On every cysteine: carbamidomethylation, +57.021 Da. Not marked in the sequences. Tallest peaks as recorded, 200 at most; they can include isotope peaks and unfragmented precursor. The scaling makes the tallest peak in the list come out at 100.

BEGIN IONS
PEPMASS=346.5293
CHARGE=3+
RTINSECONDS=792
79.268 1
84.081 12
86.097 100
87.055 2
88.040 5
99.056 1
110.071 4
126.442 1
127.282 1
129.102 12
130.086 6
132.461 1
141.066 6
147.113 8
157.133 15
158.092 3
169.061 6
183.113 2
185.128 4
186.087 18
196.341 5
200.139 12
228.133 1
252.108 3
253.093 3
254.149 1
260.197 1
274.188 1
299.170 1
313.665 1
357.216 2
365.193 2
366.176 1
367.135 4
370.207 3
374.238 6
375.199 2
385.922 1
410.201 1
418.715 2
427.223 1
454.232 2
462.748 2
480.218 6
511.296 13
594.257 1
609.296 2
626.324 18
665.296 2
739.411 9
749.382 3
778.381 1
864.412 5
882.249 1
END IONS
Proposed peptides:
1. LANLDHNLK - 0.99
Modified residues: none
Calculated monoisotopic mass: 1036.5665 Da
Error: -0.5 ppm
Bonds covered: 8 of 8
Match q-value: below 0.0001
Protein match: Glucose-methanol-choline oxidoreductase N-terminal domain-containing protein (SMACR_06860, A0A8S8Z9Q7)
Position in protein: 26-34
Observed mass: 1036.566 Da
Residues whose order the peaks leave open: none
Assignments: 86.097 Imm-L/I; 626.324 y5; 186.087 AN internal; 157.133 a2; 511.296 y4; 200.139 NL-CO internal; 84.081 Imm-K-NH3; 129.102 y1-H2O; 739.411 y6; 147.113 y1; 480.218 NLDH internal; 374.238 y3; 130.086 y1-NH3; 88.040 Imm-D; 185.128 b2; 110.071 Imm-H; 367.135 DHN internal; 370.207 y6++; 252.108 HN internal; 253.093 DH internal; 158.092 AN-CO internal; 609.296 y5-NH3; 462.748 y8++; 87.055 Imm-N; 418.715 y7-NH3++; 365.193 HNL internal; 454.232 y8-NH3++; 357.216 y3-NH3; 778.381 b7; 260.197 y2; 313.665 y5++; 228.133 NL internal; 366.176 LDH internal; 299.170 b3

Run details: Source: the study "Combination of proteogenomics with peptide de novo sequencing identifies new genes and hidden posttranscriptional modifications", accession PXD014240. Material from Sordaria macrospora was analysed. Conditions of this sample: strain: R19027 (wild type); genotype: wild type; genome: PRJNA391581; material: mycelium; time: 7 days; medium: BMM liquid medium; method: trypsin digestion, pH 8. The sample was digested using trypsin.